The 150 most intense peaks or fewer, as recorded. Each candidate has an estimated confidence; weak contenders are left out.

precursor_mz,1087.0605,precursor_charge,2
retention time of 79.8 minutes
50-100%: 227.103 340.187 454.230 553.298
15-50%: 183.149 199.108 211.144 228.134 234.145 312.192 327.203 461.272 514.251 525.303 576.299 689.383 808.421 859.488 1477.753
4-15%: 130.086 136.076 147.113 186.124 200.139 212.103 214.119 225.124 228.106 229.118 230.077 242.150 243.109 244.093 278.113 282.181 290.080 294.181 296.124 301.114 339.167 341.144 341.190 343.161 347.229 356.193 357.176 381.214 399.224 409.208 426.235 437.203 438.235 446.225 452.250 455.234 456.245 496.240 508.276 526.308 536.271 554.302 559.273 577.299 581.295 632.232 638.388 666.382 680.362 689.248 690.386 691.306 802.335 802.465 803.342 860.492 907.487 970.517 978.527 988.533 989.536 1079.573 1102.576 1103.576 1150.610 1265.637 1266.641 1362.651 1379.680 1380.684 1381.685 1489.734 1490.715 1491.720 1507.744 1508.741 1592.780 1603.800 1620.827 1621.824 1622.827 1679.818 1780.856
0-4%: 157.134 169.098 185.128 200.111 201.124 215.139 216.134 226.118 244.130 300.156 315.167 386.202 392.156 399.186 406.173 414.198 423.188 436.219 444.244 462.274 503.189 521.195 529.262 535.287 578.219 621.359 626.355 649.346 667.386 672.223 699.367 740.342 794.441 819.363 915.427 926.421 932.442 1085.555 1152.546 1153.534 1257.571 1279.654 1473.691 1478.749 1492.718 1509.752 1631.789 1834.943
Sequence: PELNVIQNYNEGIIDNLSK (near certain, 99%)
Mods: none | Chemical formula: C95H153N25O33 | Calculated mass: 2172.1063 Da | Error: +0.1 ppm | Intensity explained: 73% | Bond coverage: 17 of 18 | Protein: Steroid 17-alpha-hydroxylase/17,20 lyase (CYP17A1, P05093) | Protein positions: 193-211 | Residues the ladder does not order: P1-E2
Peak labels: y1 = 147.113; y2 = 234.145; y3 = 347.229; y4 = 461.272; y5 = 576.299; y6 = 689.383; y7 = 802.465; y8 = 859.488; y9 = 988.533; y10 = 1102.576; y11 = 1265.637; y12 = 1379.680; y13 = 1507.744; y14 = 1620.827; b2 = 227.103; b3 = 340.187; b4 = 454.230; b5 = 553.298; b6 = 666.382; b7 = 794.441; y1-NH3 = 130.086; y2-H2O = 216.134; y4-NH3 = 444.244; y5-NH3 = 559.273; y9-H2O = 970.517; y12-NH3 = 1362.651; y13-H2O = 1489.734; y13-NH3 = 1490.715; y14-NH3 = 1603.800; b4-H2O = 436.219; b4-NH3 = 437.203; b5-H2O = 535.287; b5-NH3 = 536.271; a2 = 199.108; a3 = 312.192; a4 = 426.235; a5 = 525.303; a6 = 638.388; NV-CO internal = 186.124; LN-CO internal = 200.139; LS internal = 201.124; NV internal = 214.119; LN internal = 228.134; ID internal = 229.118; DN internal = 230.077; IQ internal = 242.150; QN internal = 243.109; NE internal = 244.093; NY internal = 278.113; EGI internal = 300.156; NEG internal = 301.114; NLS internal = 315.167; LNV internal = 327.203; ELN-H2O internal = 339.167; IDN internal = 343.161; IQN internal = 356.193; ELN internal = 357.176; NYN internal = 392.156; GIID internal = 399.224; QNY internal = 406.173; NEGI internal = 414.198; ELNV internal = 456.245; NYNE internal = 521.195; imm Y = 136.076; a2 iso1 = 200.111; b2 iso1 = 228.106; b3 iso1 = 341.190; b4 iso1 = 455.234; y4 iso1 = 462.274; a5 iso1 = 526.308; b5 iso1 = 554.302; y5 iso1 = 577.299; b6 iso1 = 667.386; y6 iso1 = 690.386; y8 iso1 = 860.492; y9 iso1 = 989.536; y10 iso1 = 1103.576; y11 iso1 = 1266.641; y12 iso1 = 1380.684; y12 iso2 = 1381.685; y13-NH3 iso1 = 1491.720; y13-NH3 iso2 = 1492.718; y13 iso1 = 1508.741; y13 iso2 = 1509.752; y14 iso1 = 1621.824; y14 iso2 = 1622.827

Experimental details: Origin (species): Homo sapiens. The sample: clinical group: histologically normal; time: fetal; material: ovary; extract: SDS-PAGE gel protein fractionation; method: gel fractionation, LTQ Orbitrap Velos; fraction: 13. Peptide fragmentation: HCD.